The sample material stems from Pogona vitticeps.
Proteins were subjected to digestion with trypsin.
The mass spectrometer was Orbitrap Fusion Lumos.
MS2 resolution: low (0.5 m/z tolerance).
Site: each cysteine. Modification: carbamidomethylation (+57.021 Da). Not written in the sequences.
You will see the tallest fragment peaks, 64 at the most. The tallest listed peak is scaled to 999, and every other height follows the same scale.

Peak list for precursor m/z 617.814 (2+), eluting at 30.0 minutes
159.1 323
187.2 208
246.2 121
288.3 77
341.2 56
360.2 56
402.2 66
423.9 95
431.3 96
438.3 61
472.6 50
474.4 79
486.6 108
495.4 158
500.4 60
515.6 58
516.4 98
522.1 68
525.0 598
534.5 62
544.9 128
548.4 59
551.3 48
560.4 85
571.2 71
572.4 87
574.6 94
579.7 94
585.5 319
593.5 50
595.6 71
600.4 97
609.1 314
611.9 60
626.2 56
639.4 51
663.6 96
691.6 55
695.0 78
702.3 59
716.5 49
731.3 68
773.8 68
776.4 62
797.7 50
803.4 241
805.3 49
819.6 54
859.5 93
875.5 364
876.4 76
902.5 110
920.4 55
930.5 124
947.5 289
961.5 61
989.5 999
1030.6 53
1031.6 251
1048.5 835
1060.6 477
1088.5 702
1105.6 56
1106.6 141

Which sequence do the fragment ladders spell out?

Converting the precursor at m/z 617.814 (2+) to neutral mass gives 1233.613 Da.

Series: y; read from: C-terminus; start: water plus a proton (19.018):
y2 246.2: +227.2 = possibly A + R, or K/Q + V, or L/I + N (order not shown)
y3 360.2: +114.0 = N
y4 431.3: +71.1 = A
y5 560.4: +129.1 = E
y6 716.5: +156.1 = R
y8 947.5: +231.0 = possibly A + C(+57.02) (order not shown)
y9 1048.5: +101.0 = T
Spacing between the final y ion and MH+: 186.1 = possibly W, or A + D, or E + G, or S + V (order not shown)

From the N-terminus, the b series, with one proton (1.007) as its origin:
b(n) 187.2: +186.2 = possibly W, or A + D, or E + G, or S + V (order not shown)
b(n) 288.3: +101.1 = T
b(n) 875.5: +587.2 = a gap (residues unknown)
b(n) 989.5: +114.0 = N
b(n) 1088.5: +99.0 = V
MH+ minus water minus the last b ion: 128.1 = K/Q

Reading, N- to C-terminus: <186.2>T<231.0>REANV(K/Q) (unresolved stretches are given as masses).

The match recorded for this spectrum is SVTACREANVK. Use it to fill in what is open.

The gap of 186.2 is SV, calculated 186.100.
The gap of 231.0 is AC[Carbamidomethyl], calculated 231.068.
Its calculated mass is 1233.614 Da, and the precursor gives 1233.613.

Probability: 0.99
Ion assignments: 159.1 [a2+], 187.2 [b2+], 246.2 [y2+], 288.3 [b3+], 341.2 [b4-H2O+], 360.2 [y3+], 431.3 [y4+], 474.4 [y8++], 495.4 [b9++], 525.0 [y9++], 544.9 [b10++], 560.4 [y5+], 574.6 [y10++], 609.1 [precursor-H2O++], 716.5 [y6+], 776.4 [a7+], 859.5 [y7-NH3+], 875.5 [b8+], 930.5 [y8-NH3+], 947.5 [y8+], 961.5 [a9+], 989.5 [b9+], 1030.6 [y9-H2O+], 1031.6 [y9-NH3+], 1048.5 [y9+], 1060.6 [a10+], 1088.5 [b10+]